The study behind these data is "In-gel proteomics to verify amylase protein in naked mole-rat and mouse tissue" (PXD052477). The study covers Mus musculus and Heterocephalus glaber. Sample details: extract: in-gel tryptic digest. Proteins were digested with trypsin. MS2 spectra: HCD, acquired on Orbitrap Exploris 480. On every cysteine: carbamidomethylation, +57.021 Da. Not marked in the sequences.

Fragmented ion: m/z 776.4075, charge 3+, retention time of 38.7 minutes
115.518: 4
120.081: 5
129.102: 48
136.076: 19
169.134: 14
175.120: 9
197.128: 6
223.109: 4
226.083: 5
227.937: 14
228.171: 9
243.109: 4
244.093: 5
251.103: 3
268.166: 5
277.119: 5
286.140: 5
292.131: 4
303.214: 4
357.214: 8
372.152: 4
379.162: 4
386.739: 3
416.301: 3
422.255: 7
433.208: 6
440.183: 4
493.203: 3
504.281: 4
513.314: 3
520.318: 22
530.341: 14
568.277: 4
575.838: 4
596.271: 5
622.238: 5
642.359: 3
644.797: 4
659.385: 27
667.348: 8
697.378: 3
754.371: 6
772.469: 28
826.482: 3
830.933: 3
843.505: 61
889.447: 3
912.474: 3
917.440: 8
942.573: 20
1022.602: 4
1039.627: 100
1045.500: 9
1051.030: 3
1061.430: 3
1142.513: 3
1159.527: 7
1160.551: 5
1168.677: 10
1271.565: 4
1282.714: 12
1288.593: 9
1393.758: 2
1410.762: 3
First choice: VKEFYSYQNEPVAIENLKR
Certainty: 95%
Alternative assignments: none close
Modifications: none | Theoretical neutral mass: 2326.1957 Da | Intensity explained: 83% | Protein's organism: Heterocephalus glaber | Stretches of unproven order: V1-K2
Interpreted peaks: 175.12 [y1+ +R], 303.21 [y2+ +K], 416.30 [y3+ +L], 530.34 [y4+ +N], 659.39 [y5+ +E], 772.47 [y6+ +I], 386.74 [y6++], 843.51 [y7+ +A], 422.26 [y7++], 942.57 [y8+ +V], 1039.63 [y9+ +P], 520.32 [y9++], 1168.68 [y10+ +E], 1282.71 [y11+ +N], 1410.76 [y12+ +Q], 830.93 [y14++ +SY], 912.47 [y15++ +Y], 228.17 [b2+ +VK], 357.21 [b3+ +E], 504.28 [b4+ +F], 667.35 [b5+ +Y], 754.37 [b6+ +S], 917.44 [b7+ +Y], 1045.50 [b8+ +Q], 1288.59 [b10+ +NE], 644.80 [b10++], 513.31 [y4-NH3+], 642.36 [y5-NH3+], 826.48 [y7-NH3+], 1022.60 [y9-NH3+], 575.84 [y10-H2O++], 1393.76 [y12-NH3+], 697.38 [y12-NH3++], 1142.51 [b9-NH3+], 1271.57 [b10-NH3+], 889.45 [a7+], 169.13 [internal PV-CO], 197.13 [internal PV], 223.11 [internal YS-CO], 226.08 [internal NE-H2O], 243.11 [internal QN], 244.09 [internal NE], 251.10 [internal YS], 268.17 [internal PVA], 277.12 [internal EF], 292.13 [internal YQ], 372.15 [internal QNE], 379.16 [internal SYQ], 440.18 [internal EFY], 493.20 [internal SYQN], 568.28 [internal KEFY], 120.08 [Imm-F], 136.08 [Imm-Y]